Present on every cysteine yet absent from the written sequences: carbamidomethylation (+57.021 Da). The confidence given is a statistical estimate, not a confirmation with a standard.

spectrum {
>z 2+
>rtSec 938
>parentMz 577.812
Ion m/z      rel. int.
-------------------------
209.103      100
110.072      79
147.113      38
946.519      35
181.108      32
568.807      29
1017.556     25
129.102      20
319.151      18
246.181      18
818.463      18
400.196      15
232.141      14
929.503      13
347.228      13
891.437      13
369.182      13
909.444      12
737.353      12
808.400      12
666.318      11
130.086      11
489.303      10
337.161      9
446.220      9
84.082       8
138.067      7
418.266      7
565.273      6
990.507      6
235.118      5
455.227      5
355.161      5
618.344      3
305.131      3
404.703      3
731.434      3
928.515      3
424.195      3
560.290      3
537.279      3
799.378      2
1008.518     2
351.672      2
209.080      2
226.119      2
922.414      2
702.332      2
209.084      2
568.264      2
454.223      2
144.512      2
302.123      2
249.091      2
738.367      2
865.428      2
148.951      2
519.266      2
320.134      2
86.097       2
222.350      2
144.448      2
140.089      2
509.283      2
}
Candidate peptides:
* HAQSLEAATVK (99%)
Elemental formula: C49H83N15O17; Calculated mass: 1153.6091 Da; Matched intensity: 86%; Organism: Psylliodes chrysocephalus; Measured neutral mass: 1153.609 Da; Residues whose order the peaks leave open: none
Peak labels:
209.103 → b2
110.072 → imm. H
147.113 → y1
946.519 → y9
181.108 → a2
568.807 → precursor-H2O^2+
1017.556 → y10
129.102 → y1-H2O
319.151 → b3-H2O
246.181 → y2
818.463 → y8
929.503 → y9-NH3
347.228 → y3
891.437 → b9-H2O
369.182 → b7^2+
909.444 → b9
737.353 → b7
808.400 → b8
666.318 → b6
130.086 → y1-NH3
489.303 → y5
337.161 → b3
446.220 → b9-H2O^2+
84.082 → imm. K-NH3
418.266 → y4
990.507 → b10-H2O
455.227 → b9^2+
618.344 → y6
404.703 → b8^2+
731.434 → y7
928.515 → y9-H2O
424.195 → b4
537.279 → b5
1008.518 → b10
519.266 → b5-H2O
320.134 → b3-NH3
86.097 → imm. L/I
509.283 → y10^2+

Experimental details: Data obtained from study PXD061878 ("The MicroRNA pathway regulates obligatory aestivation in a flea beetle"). This one is from Psylliodes chrysocephalus. Experimental condition: material: whole body, adult females (pool of 4). Protease: trypsin. Fragmentation: HCD; instrument: Q Exactive.